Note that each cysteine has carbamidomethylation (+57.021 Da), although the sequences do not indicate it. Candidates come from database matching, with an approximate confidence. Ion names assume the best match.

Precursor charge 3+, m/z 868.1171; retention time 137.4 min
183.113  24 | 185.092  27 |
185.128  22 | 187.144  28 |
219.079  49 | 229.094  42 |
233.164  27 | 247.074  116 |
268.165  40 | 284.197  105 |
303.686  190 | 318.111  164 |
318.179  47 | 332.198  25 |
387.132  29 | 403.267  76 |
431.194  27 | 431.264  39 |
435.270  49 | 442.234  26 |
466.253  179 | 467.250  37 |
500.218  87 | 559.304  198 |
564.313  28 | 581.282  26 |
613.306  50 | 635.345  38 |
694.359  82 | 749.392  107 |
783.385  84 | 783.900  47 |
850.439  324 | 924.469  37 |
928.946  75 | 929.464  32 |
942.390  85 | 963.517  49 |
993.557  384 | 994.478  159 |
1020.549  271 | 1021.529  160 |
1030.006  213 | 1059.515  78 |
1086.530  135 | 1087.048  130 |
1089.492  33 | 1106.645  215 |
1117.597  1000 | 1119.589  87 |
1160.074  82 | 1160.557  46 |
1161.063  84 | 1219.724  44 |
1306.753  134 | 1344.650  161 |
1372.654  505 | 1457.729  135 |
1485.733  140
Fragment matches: 435.270 y3 +FIR | 564.313 y4 +E | 635.345 y5 +A | 318.179 y5^2 | 749.392 y6 +N | 850.439 y7 +T | 963.517 y8 +I | 1020.549 y9 +G | 1117.597 y10 +P | 559.304 y10^2 | 928.946 y16^2 | 994.478 y17^2 +M | 1030.006 y18^2 +A | 1086.530 y19^2 +L | 1160.074 y20^2 +F | 284.197 b3 +LGL | 431.264 b4 +F | 1372.654 b12 | 1485.733 b13 +I | 403.267 a4 | 1344.650 a12 | 185.092 PS internal | 185.128 LA internal | 268.165 IPG internal | 332.198 FLA internal
Likeliest peptide: LGLFLAMQYPSEIPGITNAEFIR and a sodium ion in place of a proton (+21.982 Da), position not fixed by the fragments
Assignment confidence: 0.90
Organism: Streptococcus mutans

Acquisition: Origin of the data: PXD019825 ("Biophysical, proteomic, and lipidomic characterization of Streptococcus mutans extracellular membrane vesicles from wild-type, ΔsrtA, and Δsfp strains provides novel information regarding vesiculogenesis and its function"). Organism: Streptococcus mutans serotype C. The sample: material: cytoplasmic membrane; medium: Terleckyj defined medium; genotype: wild type. Proteins were proteolysed with trypsin. Spectra were acquired on Q Exactive HF.